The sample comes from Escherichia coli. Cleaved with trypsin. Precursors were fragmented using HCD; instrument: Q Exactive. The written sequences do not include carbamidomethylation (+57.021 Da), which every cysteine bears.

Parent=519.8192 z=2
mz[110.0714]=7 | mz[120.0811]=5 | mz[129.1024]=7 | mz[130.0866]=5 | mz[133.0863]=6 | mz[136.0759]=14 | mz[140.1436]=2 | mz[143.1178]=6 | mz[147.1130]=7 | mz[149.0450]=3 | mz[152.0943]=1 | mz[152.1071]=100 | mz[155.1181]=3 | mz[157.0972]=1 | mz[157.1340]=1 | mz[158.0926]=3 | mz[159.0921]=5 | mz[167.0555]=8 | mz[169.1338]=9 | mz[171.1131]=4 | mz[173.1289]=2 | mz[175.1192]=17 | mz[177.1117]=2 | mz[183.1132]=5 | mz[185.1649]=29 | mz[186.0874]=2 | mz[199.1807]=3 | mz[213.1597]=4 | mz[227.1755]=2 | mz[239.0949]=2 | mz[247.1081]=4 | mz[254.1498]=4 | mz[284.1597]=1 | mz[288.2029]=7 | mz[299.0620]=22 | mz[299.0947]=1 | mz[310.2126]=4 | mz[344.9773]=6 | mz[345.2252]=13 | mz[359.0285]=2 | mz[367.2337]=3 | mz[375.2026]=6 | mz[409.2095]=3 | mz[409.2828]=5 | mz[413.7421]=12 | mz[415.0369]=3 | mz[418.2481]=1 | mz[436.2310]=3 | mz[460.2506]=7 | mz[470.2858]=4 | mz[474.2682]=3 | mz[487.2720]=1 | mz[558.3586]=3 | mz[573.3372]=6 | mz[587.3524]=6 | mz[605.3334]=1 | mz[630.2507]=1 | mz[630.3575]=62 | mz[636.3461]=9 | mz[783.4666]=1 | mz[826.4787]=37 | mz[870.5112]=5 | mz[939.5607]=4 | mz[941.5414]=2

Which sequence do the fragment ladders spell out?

Precursor (2+) at m/z 519.8192: neutral mass 1037.624 Da.

Beginning at water plus a proton (19.018), read the y ions from the C-terminus:
y1 175.1192: +156.1014 = R
y3 345.2252: +170.1060 = a gap that could be A + V, or G + L/I
y4 460.2506: +115.0254 = D
y5 573.3372: +113.0866 = L/I
y6 630.3575: +57.0203 = G
y 826.4787: +196.1212 = a gap that could be P + V
y 939.5607: +113.0820 = L/I
How far from the last y ion to MH+? 99.07 = V

b series, N-terminal residue first, counted from a proton (1.007):
b2 213.1597: +212.1524 = a gap that could be L/I + V
b 409.2828: +196.1231 = a gap that could be P + V

What the steps support is VL<196.1231>GLD<170.1060>R; they leave the rest open. L is written for L/I.

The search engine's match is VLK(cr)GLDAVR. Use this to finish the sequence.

Gap 196.1231 -> K(cr) (196.121)
Gap 170.1060 -> AV (170.106)
Whole peptide: calculated 1037.623 Da, measured 1037.624.

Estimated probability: 99%
Ion assignments: y6 = 630.36, y7 = 826.48, a2 = 185.16, y1 = 175.12, y3 = 345.23, y7++ = 413.74, y4 = 460.25, y5 = 573.34, b3 = 409.28, b2 = 213.16, y8++ = 470.29, y8 = 939.56, internal LK(cr)G = 367.23, y1-NH3 = 158.09